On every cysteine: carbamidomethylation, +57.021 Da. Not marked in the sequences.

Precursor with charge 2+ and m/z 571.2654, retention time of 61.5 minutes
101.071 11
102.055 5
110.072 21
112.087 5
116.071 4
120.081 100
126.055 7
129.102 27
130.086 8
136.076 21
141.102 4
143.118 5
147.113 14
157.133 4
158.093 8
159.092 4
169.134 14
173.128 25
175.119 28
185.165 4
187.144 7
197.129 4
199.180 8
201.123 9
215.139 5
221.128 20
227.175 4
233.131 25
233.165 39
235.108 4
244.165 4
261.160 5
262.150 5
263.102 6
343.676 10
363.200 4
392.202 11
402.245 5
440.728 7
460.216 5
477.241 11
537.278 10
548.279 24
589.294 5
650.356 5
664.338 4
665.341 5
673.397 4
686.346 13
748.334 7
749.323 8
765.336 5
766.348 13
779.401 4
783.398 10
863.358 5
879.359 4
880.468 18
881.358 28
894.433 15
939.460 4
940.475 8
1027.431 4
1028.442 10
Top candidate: LFDW[+31.9898]ANTSR (confidence 90%)
Theoretical neutral mass: 1140.5200 Da
Precursor error: -3.3 ppm
Backbone bonds with an ion: 8 of 8
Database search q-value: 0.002
Observed mass: 1140.516 Da
Residues the ladder does not order: none
Assignments:
101.071 11 unknown
102.055 5 unknown
110.072 21 unknown
112.087 5 immonium R-NH3
116.071 4 unknown
120.081 100 immonium F
126.055 7 unknown
129.102 27 unknown
130.086 8 unknown
136.076 21 unknown
141.102 4 unknown
143.118 5 unknown
147.113 14 unknown
157.133 4 unknown
158.093 8 y1-NH3
159.092 4 immonium W
169.134 14 unknown
173.128 25 unknown
175.119 28 y1
185.165 4 unknown
187.144 7 unknown
197.129 4 unknown
199.180 8 unknown
201.123 9 unknown
215.139 5 unknown
221.128 20 unknown
227.175 4 unknown
233.131 25 unknown
233.165 39 a2
235.108 4 internal-FD-CO
244.165 4 unknown
261.160 5 b2
262.150 5 y2
263.102 6 internal-FD
343.676 10 unknown
363.200 4 y3
392.202 11 unknown
402.245 5 unknown
440.728 7 unknown
460.216 5 y4-NH3
477.241 11 y4
537.278 10 unknown
548.279 24 y5
589.294 5 unknown
650.356 5 unknown
664.338 4 unknown
665.341 5 unknown
673.397 4 unknown
686.346 13 unknown
748.334 7 y6-H2O
749.323 8 y6-NH3
765.336 5 unknown
766.348 13 y6
779.401 4 unknown
783.398 10 unknown
863.358 5 b7-NH3
879.359 4 unknown
880.468 18 unknown
881.358 28 unknown
894.433 15 unknown
939.460 4 unknown
940.475 8 unknown
1027.431 4 unknown
1028.442 10 y8

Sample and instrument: Source organism: Homo sapiens. Experimental condition: strain: VCaP; material: prostate cancer cell line. Proteins were proteolysed with trypsin. Setup: Q Exactive Plus, HCD.